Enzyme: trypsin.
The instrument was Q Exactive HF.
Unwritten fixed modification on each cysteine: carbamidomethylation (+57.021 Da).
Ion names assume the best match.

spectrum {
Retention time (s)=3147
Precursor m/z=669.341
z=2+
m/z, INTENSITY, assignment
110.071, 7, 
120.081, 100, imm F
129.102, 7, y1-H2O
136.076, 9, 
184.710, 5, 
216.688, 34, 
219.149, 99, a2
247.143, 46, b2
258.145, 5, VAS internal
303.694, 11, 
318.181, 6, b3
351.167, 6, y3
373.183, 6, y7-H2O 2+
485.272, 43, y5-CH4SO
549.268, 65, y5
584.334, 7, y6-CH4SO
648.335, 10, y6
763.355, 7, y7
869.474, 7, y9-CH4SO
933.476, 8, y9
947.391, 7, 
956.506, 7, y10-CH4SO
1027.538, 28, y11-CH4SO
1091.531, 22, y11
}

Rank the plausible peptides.
  FVASGIDVPTGM(+15.99)K	confident

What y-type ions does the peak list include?
y3, y5, y6, y7, y9 and y11.